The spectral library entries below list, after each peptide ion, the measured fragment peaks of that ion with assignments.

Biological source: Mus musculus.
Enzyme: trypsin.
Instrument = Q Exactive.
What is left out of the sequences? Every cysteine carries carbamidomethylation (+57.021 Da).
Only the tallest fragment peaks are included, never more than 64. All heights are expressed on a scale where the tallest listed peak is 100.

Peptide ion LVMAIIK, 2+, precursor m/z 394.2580
(104.053 6) <M immonium>
(120.081 7)
(127.086 2)
(129.102 24) <y1-H2O>
(130.068 1)
(130.086 11) <y1-NH3>
(136.075 1)
(147.112 29) <y1>
(155.117 4)
(157.133 2)
(173.128 3)
(175.090 5) <int. MA-CO>
(175.118 2)
(181.133 2)
(183.148 3)
(185.165 100) <a2>
(186.087 2)
(191.081 1)
(199.180 6) <int. II-CO>
(203.084 40) <int. MA>
(203.120 3) <int. VM-CO>
(211.143 3)
(213.159 19) <b2>
(227.175 3) <int. II>
(227.305 2)
(227.326 2)
(231.115 6) <int. VM>
(242.185 7) <y2-H2O>
(243.168 1) <y2-NH3>
(245.130 2)
(260.196 43) <y2>
(271.147 3)
(282.181 1)
(285.155 3)
(288.173 2)
(294.220 1)
(298.211 2) <int. AII>
(302.153 16) <int. VMA>
(303.691 2)
(316.168 50) <int. MAI>
(344.197 2) <b3>
(373.280 13) <y3>
(387.241 6) <a4>
(401.257 4)
(415.235 10) <b4>
(429.253 5) <int. MAII>
(444.317 14) <y4>
(452.322 2)
(575.358 53) <y5>
(589.353 2)
(674.427 16) <y6>
(676.440 2)
Estimated confidence: 0.98